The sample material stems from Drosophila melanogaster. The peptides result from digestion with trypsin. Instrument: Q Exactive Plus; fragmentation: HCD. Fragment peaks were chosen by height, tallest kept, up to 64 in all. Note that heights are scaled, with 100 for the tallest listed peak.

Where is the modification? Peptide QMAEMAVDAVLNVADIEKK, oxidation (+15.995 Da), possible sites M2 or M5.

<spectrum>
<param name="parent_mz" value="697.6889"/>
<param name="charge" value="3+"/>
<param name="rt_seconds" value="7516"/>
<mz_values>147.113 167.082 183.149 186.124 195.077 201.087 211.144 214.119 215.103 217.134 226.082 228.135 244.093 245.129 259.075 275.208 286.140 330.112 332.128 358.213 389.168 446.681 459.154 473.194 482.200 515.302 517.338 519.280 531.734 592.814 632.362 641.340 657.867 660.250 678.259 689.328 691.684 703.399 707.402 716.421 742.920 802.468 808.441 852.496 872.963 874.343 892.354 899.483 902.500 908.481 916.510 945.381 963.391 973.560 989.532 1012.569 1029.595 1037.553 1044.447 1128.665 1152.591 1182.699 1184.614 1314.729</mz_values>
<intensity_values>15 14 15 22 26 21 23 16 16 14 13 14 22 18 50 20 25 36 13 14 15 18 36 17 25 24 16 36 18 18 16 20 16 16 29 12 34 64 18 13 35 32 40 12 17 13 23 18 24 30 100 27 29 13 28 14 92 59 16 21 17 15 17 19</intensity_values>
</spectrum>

Modification site M2, peptide QM[+15.9949]AEMAVDAVLNVADIEKK. Checked against y15^2 at 808.441, y16^2 at 872.963 and y17^2 at 908.481: M2 fits, no fit for M5.

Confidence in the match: almost certain
Annotation: 916.510 = y8, 1029.595 = y9, 703.399 = y6, 259.075 = b2-NH3, 808.441 = y15^2, 330.112 = b3-NH3, 459.154 = b4-NH3, 742.920 = y14^2, 691.684 = p-H2O^3, 802.468 = y7, 908.481 = y17^2, 963.391 = b9, 678.259 = b6, 945.381 = b9-H2O, 286.140 = int AVD, 515.302 = y9^2, 892.354 = b8, 186.124 = int NV-CO, 1128.665 = y10, 201.087 = int AE, 275.208 = y2, 1314.729 = y12, 899.483 = y8-NH3, 707.402 = y13^2, 872.963 = y16^2, 657.867 = y12^2, 632.362 = y5, 214.119 = int NV, 215.103 = int VD, 1044.447 = b10-H2O, 517.338 = y4, 660.250 = b6-H2O, 147.113 = y1, 228.135 = int LN, 1012.569 = y9-NH3, 332.128 = int AEM, 874.343 = b8-H2O